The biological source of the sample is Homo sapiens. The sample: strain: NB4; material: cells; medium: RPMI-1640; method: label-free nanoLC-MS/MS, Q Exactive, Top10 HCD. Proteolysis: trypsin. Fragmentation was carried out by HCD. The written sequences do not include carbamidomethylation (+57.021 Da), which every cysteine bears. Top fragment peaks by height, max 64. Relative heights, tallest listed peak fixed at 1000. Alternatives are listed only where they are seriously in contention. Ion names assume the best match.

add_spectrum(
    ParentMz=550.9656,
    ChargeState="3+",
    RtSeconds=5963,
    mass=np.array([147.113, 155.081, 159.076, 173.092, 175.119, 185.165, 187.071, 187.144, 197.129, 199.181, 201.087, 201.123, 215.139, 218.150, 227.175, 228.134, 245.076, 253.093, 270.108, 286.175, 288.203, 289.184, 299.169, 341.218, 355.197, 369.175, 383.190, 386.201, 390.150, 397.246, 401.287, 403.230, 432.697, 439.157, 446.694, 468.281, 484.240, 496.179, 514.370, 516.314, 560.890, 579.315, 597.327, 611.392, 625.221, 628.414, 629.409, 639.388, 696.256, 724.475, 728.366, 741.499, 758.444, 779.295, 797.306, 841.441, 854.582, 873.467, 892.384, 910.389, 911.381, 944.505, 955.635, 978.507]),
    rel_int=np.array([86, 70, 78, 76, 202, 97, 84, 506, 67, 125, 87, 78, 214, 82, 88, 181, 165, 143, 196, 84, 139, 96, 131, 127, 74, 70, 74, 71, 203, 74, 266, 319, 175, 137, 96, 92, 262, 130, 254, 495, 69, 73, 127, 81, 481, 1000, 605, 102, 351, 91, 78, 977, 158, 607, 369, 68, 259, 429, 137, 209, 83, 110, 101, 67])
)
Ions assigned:
y1 +R: 175.119
y2 +L: 288.203
y3 +L: 401.287
y4 +L: 514.370
y5 +N: 628.414
y6 +L: 741.499
y7 +L: 854.582
y8 +T: 955.635
b2 +HD: 253.093
b4 +AD: 439.157
b5 +G: 496.179
b6 +Q[Deamidated]: 625.221
b7 +A: 696.256
b8 +T: 797.306
b9 +L: 910.389
y5-NH3: 611.392
y6-NH3: 724.475
b8-H2O: 779.295
b8-H2O++: 390.150
b9-H2O: 892.384
b9-H2O++: 446.694
int AT-H2O: 155.081
int DA-CO: 159.076
int AT: 173.092
int DA: 187.071
int TL-CO: 187.144
int TL-H2O: 197.129
int LL-CO: 199.181
int Q[Deamidated]A: 201.087
int TL: 215.139
int LL: 227.175
int LN: 228.134
int ATL: 286.175
int LLN: 341.218
Peptide: HDADGQ[Deamidated]ATLLNLLLR 0.99
Elemental formula: C71H119N21O24 | Calculated monoisotopic mass: 1649.8737 Da | Precursor error: +0.8 ppm | Backbone bonds with an ion: 12 of 14 | Protein's organism: Homo sapiens | Observed mass: 1649.875 Da